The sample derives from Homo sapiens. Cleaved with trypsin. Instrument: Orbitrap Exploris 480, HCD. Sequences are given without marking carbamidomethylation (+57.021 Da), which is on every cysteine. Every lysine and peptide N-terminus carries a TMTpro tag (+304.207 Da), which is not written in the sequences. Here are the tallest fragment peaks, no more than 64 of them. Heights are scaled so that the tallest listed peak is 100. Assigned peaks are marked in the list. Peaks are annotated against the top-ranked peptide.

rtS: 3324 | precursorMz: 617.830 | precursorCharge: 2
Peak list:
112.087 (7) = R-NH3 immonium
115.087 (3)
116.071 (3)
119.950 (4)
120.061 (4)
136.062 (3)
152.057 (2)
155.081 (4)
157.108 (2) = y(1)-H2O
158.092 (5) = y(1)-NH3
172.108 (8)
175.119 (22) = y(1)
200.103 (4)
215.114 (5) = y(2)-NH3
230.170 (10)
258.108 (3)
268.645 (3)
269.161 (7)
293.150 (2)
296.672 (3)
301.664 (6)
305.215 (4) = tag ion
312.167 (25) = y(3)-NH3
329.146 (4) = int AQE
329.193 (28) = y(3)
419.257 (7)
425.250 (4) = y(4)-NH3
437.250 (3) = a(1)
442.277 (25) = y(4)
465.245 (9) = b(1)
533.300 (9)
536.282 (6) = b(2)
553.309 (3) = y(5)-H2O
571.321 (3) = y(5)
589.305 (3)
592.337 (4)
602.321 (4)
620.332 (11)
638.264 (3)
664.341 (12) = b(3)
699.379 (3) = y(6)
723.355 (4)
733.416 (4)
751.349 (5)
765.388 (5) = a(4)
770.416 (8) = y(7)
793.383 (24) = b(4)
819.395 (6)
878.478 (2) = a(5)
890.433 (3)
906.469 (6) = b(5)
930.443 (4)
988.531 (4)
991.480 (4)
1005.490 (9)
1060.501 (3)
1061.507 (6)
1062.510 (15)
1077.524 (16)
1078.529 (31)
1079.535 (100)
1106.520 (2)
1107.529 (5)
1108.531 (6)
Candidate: CAQELPGR
Posterior probability: 99%
Modified residues: only the fixed ones
Monoisotopic mass: 1233.6460 Da
Bond coverage: 6 of 7
Source protein: Fibrillin-2 (FBN2, P35556)
Location: 375-382
Organism: Homo sapiens
Precursor neutral mass: 1233.645 Da
Order not shown by the fragments: P6-G7
Likely co-fragmented peptide: NNSLQTATENTQAR (3+), giving b(2) 533.300, y(5) 589.305, b(3) 620.332, b(4) 733.416, y(7) 819.395, y(8) 890.433, y(9) 991.480